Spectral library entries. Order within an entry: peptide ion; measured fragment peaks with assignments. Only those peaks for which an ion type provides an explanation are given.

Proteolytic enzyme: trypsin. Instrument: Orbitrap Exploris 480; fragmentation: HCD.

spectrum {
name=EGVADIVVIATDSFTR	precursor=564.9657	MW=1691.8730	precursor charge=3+
#mz|Abundance|annotation
797.378|100.00|y7
726.341|74.32|y6
510.266|64.31|y4
910.463|52.15|y8
454.193|46.85|b5-18
625.293|36.11|y5
684.355|32.40|b7
567.277|26.95|b6-18
585.287|26.71|b6
1009.530|23.91|y9
779.367|22.66|y7-18
892.452|17.49|y8-18
666.345|17.26|b7-18
185.165|14.25|internal-IV-28
472.203|13.90|b5
399.224|13.78|internal-VADI
175.119|13.38|y1
268.130|13.26|b3-18
286.140|13.02|b3
783.425|13.01|b8
328.187|11.55|internal-DIV
300.156|11.02|internal-ADI
557.292|10.73|a6
229.119|10.36|internal-DI
187.071|10.33|b2
991.522|9.45|y9-18
423.235|9.12|y3
213.160|9.05|internal-IV
656.362|8.12|a7
339.166|8.01|b4-18
390.189|7.98|y7-18^2+
765.417|7.27|b8-18
157.133|7.24|internal-IA-28
169.061|6.13|b2-18
446.729|5.88|y8-18^2+
185.129|5.76|internal-IA
259.140|5.49|y2-17
427.256|5.22|internal-DIVV
276.167|4.65|y2
171.149|4.55|internal-VV-28
199.144|4.52|internal-VV
343.160|4.33|internal-GVAD
708.330|4.30|y6-18
173.092|4.24|internal-AT
120.081|3.96|immonium F
201.124|3.80|internal-DI-28
145.097|3.32|internal-AT-28
357.177|3.20|b4
}
Estimated probability: 0.99

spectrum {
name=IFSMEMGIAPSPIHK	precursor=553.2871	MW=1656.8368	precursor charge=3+
#mz|Abundance|annotation
678.393|100.00|y6
120.081|62.01|immonium F
749.429|52.59|y7
233.165|51.12|a2
494.308|47.56|y4
284.172|34.38|y2
919.535|27.03|y9
339.700|24.11|y6^2+
581.340|21.96|y5
129.102|19.14|y1-18
219.080|18.10|internal-SM
110.071|17.42|immonium H
348.121|16.97|internal-SME
261.160|15.95|b2
532.287|15.83|internal-PSPIH
266.161|15.54|y2-18
147.113|15.37|y1
191.085|13.61|internal-SM-28
796.334|11.55|b7
1050.574|11.27|y10
660.382|11.19|y6-18
778.324|10.21|b7-18
261.091|9.83|internal-ME
185.092|9.72|internal-PS
130.086|9.27|y1-17
862.514|8.34|y8
375.219|7.86|y7^2+
157.097|7.60|internal-PS-28
395.230|6.96|internal-PSPI
495.190|6.24|internal-FSME
1179.622|5.69|y11
608.275|5.53|b5
476.298|5.27|y4-18
302.154|5.03|internal-MGI
731.419|4.76|y7-18
235.108|4.71|internal-FS
169.097|4.47|internal-AP
330.111|4.43|internal-SME-18
233.096|4.36|internal-ME-28
318.112|4.21|internal-EMG
366.214|4.18|y7-18^2+
768.341|4.05|a7
}
Estimated probability: 0.99

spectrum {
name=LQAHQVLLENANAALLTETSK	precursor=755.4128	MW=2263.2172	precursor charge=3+
#mz|Abundance|annotation
791.453|100.00|y7
678.368|84.62|y6
790.456|78.42|b7
862.487|68.36|y8
677.372|61.38|b6
565.282|53.96|y5
903.541|41.87|b8
1047.568|40.55|y10
933.525|38.35|y9
1032.584|31.88|b9
335.193|28.78|y3
609.335|25.61|b11^2+
701.874|24.85|b13^2+
578.304|23.01|b5
186.087|21.24|internal-NA
464.235|19.03|y4
129.102|16.05|y1-18
110.071|15.53|immonium H
234.145|14.76|y2
244.093|13.72|internal-EN
573.817|13.29|b10^2+
243.134|13.27|internal-LE
257.125|12.18|internal-ANA
158.092|12.03|internal-NA-28
242.150|11.60|b2
1118.606|11.54|y11
199.180|11.27|internal-LL-28
226.083|11.19|internal-EN-18
357.177|10.83|internal-LEN
147.113|10.53|y1
395.733|10.33|b7^2+
450.245|10.17|b4
516.796|9.84|b9^2+
773.434|9.67|b7-17
1146.627|9.61|b10
1217.667|9.22|b11
227.176|9.19|internal-LL
215.139|9.08|internal-LT
452.276|8.20|b8^2+
693.364|8.18|b13-17^2+
1232.651|7.93|y12
339.191|7.71|b6^2+
1030.542|7.37|y10-17
446.224|7.24|y4-18
649.382|6.91|a6
657.844|6.57|b12-17^2+
337.162|6.51|internal-QAH
762.460|5.91|a7
}
Estimated probability: 0.99